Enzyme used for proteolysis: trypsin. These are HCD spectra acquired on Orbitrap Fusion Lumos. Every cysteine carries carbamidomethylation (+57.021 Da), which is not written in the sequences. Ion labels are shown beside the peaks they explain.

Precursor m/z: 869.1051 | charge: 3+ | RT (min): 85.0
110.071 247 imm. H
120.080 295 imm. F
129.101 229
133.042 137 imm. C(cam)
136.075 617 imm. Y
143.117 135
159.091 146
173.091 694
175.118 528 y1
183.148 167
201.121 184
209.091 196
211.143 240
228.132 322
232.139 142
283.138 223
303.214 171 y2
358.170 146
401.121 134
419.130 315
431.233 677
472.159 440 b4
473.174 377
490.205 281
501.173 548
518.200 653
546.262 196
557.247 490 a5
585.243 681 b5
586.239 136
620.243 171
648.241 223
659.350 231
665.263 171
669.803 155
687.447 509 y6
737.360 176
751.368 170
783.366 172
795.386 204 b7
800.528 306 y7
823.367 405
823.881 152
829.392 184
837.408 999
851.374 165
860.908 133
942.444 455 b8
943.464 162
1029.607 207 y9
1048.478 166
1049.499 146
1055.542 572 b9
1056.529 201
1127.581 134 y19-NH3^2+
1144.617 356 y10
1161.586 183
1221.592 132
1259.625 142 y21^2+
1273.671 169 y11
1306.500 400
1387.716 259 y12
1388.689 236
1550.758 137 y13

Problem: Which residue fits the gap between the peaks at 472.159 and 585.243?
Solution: Between the peaks lies a gap of 113.084, matching leucine or isoleucine (L/I), for which the residue mass is 113.084.

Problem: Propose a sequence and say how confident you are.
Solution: SCSHIPLFIYNEDNDIGTIIKR, 0.99